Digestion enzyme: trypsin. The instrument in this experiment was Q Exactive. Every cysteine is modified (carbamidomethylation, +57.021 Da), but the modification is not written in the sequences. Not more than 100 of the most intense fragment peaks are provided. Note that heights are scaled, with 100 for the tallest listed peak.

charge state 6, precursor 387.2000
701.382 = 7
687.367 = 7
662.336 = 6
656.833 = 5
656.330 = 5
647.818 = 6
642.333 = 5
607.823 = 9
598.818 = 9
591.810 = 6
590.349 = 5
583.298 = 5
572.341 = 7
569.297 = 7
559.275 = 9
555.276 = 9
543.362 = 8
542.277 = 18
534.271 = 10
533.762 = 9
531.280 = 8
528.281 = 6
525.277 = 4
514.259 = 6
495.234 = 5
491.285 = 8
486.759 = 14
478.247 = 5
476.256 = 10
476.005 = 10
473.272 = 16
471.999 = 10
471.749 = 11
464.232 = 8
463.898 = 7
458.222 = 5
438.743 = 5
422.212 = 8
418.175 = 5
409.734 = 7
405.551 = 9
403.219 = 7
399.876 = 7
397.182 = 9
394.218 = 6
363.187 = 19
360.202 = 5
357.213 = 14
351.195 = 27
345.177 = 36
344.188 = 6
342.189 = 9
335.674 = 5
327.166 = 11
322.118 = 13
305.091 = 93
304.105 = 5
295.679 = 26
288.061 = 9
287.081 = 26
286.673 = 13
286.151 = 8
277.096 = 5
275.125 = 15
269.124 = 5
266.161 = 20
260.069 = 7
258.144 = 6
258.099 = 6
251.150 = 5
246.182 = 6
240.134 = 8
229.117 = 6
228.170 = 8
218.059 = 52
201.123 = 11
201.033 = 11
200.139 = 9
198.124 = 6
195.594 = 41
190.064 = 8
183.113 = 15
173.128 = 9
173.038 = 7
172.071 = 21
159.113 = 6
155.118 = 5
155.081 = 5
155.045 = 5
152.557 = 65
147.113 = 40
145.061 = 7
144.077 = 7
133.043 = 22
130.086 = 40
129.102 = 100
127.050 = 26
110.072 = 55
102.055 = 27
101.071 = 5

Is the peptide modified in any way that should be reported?
No modifications to list.

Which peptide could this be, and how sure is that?
CGSLGNIHHKPGGGQVEVKSEK (confident)

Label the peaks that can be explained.
147.113 y1, 363.187 y3, 491.285 y4, 590.349 y5, 295.679 y5(2+), 360.202 y6(2+), 409.734 y7(2+), 607.823 y12(2+), 405.551 y12(3+), 218.059 b2, 305.091 b3, 418.175 b4, 458.222 b14(3+), 129.102 y1-H2O, 130.086 y1-NH3, 258.144 y2-H2O, 345.177 y3-H2O, 473.272 y4-H2O, 572.341 y5-H2O, 286.673 y5-H2O(2+), 701.382 y6-H2O, 351.195 y6-H2O(2+), 598.818 y12-H2O(2+), 287.081 b3-H2O, 133.043 a1, 190.064 a2, 277.096 a3, 127.050 int. GS-H2O, 144.077 int. GN-CO, 145.061 int. GS, 155.081 int. PG, 172.071 int. GN, 173.128 int. SL-CO, 183.113 int. SL-H2O, 201.123 int. SL, 228.170 int. VK, 229.117 int. VE, 251.150 int. IH, 266.161 int. HK, 269.124 int. PGGG, 275.125 int. HH, 357.213 int. EVK, 397.182 int. PGGGQ, 403.219 int. HHK, 422.212 int. GNIH, 101.071 Q immonium, 102.055 E immonium, 110.072 H immonium

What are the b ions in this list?
b2, b3, b4 and b14.